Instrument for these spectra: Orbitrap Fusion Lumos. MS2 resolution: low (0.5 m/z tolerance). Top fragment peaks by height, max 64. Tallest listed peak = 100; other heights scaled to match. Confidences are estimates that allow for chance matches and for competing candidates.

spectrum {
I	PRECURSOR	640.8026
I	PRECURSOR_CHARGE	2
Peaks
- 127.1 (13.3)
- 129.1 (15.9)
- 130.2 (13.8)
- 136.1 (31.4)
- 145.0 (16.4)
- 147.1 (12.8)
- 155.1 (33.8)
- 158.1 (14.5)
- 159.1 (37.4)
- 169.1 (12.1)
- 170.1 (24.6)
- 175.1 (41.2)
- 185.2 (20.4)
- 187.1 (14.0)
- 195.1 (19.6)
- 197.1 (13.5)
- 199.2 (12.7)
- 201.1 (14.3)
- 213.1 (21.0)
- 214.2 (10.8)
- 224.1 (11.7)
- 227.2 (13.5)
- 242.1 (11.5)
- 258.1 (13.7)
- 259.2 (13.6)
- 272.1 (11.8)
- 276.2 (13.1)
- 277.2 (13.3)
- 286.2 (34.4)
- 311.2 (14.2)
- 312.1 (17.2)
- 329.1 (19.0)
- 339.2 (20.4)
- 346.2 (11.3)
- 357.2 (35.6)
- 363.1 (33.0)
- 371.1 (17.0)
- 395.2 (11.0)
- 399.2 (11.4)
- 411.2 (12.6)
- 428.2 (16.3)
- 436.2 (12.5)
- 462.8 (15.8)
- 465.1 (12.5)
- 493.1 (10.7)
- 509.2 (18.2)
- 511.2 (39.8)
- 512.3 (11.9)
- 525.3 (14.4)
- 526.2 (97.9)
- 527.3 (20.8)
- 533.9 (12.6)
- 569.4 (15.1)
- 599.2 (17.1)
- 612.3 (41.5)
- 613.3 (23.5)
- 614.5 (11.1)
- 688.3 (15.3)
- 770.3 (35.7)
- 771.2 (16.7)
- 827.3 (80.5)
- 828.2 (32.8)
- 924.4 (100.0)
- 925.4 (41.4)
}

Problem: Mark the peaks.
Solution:
175.1 y1
276.2 y2
363.1 y3
526.2 y4
770.3 y6
827.3 y7
924.4 y8
462.8 y8++
213.1 b2
357.2 b4
511.2 b6
158.1 y1-NH3
258.1 y2-H2O
509.2 y4-NH3
195.1 b2-H2O
339.2 b4-H2O
436.2 b5-H2O
493.1 b6-H2O
185.2 a2
242.1 a3
329.1 a4
136.1 imm Y
512.3 b6 iso1
527.3 y4 iso1
771.2 y6 iso1
828.2 y7 iso1
925.4 y8 iso1

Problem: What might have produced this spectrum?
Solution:
1. [Ammonia-loss]-QTGSPGMIYSTR, 0.99

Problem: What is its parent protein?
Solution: Voltage-gated potassium channel subunit beta-2 (Kcnab2, P62482), residues 17 to 28.

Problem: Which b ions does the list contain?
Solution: b2, b4 and b6.